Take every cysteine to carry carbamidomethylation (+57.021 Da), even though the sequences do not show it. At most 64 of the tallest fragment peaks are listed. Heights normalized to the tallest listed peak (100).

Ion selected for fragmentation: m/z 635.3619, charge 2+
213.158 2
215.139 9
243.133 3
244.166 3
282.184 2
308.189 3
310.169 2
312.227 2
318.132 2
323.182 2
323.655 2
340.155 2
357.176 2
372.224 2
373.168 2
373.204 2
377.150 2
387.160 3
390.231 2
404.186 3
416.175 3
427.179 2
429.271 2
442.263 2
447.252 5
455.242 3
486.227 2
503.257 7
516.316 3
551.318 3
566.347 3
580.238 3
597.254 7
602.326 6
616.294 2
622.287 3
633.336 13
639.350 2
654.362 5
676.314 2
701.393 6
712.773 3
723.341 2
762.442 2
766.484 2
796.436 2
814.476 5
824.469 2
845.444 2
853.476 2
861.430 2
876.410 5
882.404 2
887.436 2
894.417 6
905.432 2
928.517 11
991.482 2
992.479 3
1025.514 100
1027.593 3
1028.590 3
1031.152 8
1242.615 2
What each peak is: 404.186 is y4 | 503.257 is y5 +V | 602.326 is y6 +V | 701.393 is y7 +V | 814.476 is y8 +L | 928.517 is y9 +N | 1027.593 is y10 +V | 243.133 is b2 +EL | 387.160 is y4-NH3 | 486.227 is y5-NH3 | 551.318 is b5-H2O | 215.139 is a2 | 1028.590 is y10 iso1
Plausible peptides:
1. ELVNLVVVGGDR [confident]
PTMs: none
Elemental formula: C55H96N16O18
Explained intensity: 20%
Neutral mass: 1268.709 Da

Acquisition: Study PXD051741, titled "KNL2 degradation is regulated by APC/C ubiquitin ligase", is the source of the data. The sample analysed here came from Arabidopsis thaliana. Sample details: extract: IgG bead affinity purification, in-gel tryptic digest. The protease here was trypsin. Spectrometer: maXis.